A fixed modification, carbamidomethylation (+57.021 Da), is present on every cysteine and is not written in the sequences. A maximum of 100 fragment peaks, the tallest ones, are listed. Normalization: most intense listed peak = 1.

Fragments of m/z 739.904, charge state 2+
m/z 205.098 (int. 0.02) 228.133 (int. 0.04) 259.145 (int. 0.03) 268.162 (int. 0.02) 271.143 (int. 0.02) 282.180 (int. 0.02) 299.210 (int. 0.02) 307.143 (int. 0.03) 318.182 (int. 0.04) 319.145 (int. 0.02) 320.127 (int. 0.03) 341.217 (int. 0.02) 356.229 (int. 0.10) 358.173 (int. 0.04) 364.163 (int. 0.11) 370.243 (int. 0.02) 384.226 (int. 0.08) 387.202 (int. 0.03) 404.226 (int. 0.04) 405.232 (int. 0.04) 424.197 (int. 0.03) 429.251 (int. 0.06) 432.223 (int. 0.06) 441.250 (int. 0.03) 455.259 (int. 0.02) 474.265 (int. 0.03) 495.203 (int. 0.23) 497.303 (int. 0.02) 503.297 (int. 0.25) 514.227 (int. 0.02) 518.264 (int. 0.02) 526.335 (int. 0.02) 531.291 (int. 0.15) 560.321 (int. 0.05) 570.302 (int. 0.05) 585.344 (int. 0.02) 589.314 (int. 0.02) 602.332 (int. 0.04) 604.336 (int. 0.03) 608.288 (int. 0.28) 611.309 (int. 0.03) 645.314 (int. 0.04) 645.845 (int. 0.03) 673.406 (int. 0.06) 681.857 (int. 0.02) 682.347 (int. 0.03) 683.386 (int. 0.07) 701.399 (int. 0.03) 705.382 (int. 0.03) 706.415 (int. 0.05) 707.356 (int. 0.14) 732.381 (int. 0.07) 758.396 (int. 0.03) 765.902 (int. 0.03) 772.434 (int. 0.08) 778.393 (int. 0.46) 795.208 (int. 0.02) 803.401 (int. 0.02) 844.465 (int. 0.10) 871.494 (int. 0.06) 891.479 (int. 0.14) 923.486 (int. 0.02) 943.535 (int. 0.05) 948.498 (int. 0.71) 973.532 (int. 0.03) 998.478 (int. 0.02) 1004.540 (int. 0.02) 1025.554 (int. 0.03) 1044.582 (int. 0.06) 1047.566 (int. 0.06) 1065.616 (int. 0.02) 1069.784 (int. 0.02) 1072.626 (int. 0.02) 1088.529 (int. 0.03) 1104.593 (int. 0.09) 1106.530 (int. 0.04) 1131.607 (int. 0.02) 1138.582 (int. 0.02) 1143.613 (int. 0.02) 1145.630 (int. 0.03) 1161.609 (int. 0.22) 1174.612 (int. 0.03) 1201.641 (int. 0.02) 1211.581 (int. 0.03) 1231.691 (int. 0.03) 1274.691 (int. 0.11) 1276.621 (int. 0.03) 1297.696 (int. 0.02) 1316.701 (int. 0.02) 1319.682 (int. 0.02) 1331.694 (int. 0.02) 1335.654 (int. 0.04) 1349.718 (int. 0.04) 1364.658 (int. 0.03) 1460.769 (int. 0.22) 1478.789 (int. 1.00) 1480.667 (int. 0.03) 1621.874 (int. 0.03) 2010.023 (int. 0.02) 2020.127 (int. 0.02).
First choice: FGLGGVGLAVIMGCK
Chance of being right: 0.90
Close rivals: none in contention
Mods: only the fixed ones | Elemental formula: C66H111N17O17S2 | Monoisotopic mass: 1477.7785 Da | Protein match: Alcohol dehydrogenase class-3 (Adh5, P28474) | Residues: 198-212 | Protein's organism: Mus musculus | Termini: one end was not made by the enzyme | Order not shown by the fragments: F1-G2, C14-K15
Marked peaks:
- y2, 307.143
- y3, 364.163
- y4, 495.203
- y5, 608.288
- y6, 707.356
- y7, 778.393
- y8, 891.479
- y9, 948.498
- y10, 1047.566
- y11, 1104.593
- y12, 1161.609
- y13, 1274.691
- b2, 205.098
- b3, 318.182
- b5, 432.223
- b6, 531.291
- b8, 701.399
- b9, 772.434
- b10, 871.494
- b7-H2O, 570.302
- b8-H2O, 683.386
- a5, 404.226
- a6, 503.297
- a8, 673.406
- prec, 1478.789
- internal GLG, 228.133
- internal VGLA, 341.217

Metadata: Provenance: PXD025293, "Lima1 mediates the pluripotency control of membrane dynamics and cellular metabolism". Species: Mus musculus. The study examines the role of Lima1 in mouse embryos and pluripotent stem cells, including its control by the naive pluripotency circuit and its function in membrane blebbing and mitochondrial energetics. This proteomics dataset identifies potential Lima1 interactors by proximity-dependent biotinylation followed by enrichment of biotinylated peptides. Proteolysis: trypsin. Instrument used: timsTOF Pro. Multiply charged fragments may be listed at their singly charged m/z, since the data were charge-deconvoluted.